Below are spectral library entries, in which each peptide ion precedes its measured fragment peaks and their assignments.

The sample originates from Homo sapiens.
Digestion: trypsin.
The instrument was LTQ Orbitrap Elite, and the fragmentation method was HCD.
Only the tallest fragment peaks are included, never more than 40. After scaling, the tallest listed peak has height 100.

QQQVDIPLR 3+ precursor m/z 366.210
[120.081, 7];[128.082, 4];[129.066, 9];[129.103, 4]
[140.144, 4];[146.093, 5];[156.113, 6];[158.093, 7] <y1-17>
[173.129, 8];[175.120, 65] <y1>;[183.114, 6];[183.150, 18] <IP-28 internal>
[193.132, 19] <y3^2>;[201.124, 5];[211.145, 9] <IP internal>;[211.606, 4]
[212.104, 7];[220.119, 4];[222.087, 4];[228.171, 4]
[239.115, 16] <b2-18>;[240.098, 27] <b2-17>;[257.125, 17] <b2>;[271.177, 10] <y2-17>
[288.204, 29] <y2>;[325.150, 5];[343.162, 6] <QVD internal>;[351.131, 9]
[368.157, 30] <b3-17>;[368.228, 13] <y3-17>;[385.185, 14] <b3>;[385.257, 100] <y3>
[405.177, 6];[422.203, 5];[466.242, 7] <b4-18>;[467.226, 5] <b4-17>
[498.341, 11] <y4>;[530.331, 5];[581.269, 24] <b5-18>;[613.370, 4] <y5>
Posterior probability: 99%

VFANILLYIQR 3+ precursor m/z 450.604
[120.081, 49] <Imm-F>;[136.076, 68] <Imm-Y>;[140.144, 11];[146.061, 8]
[158.093, 8] <y1-17>;[174.055, 21];[175.120, 42] <y1>;[186.088, 21] <AN internal>
[200.140, 12] <NI-28 internal>;[219.115, 11] <FA internal>;[219.149, 31] <a2>;[228.135, 8] <NI internal>
[242.151, 8] <IQ internal>;[247.145, 30] <b2>;[249.160, 30] <LY-28 internal>;[268.142, 11]
[269.124, 11];[277.155, 16] <LY internal>;[286.152, 29] <y2-17>;[287.212, 8]
[299.171, 16] <ANI internal>;[303.178, 31] <y2>;[315.207, 8];[318.182, 14] <b3>
[333.156, 33] <FAN internal>;[387.204, 9];[399.235, 7] <y3-17>;[401.221, 7]
[416.262, 54] <y3>;[418.246, 12];[432.225, 23] <b4>;[433.176, 7]
[446.240, 14] <FANI internal>;[500.287, 14];[517.315, 10] <a5>;[528.286, 8] <b5-17>
[545.311, 20] <b5>;[579.326, 100] <y4>;[692.410, 88] <y5>;[805.494, 15] <y6>
Posterior probability: 99%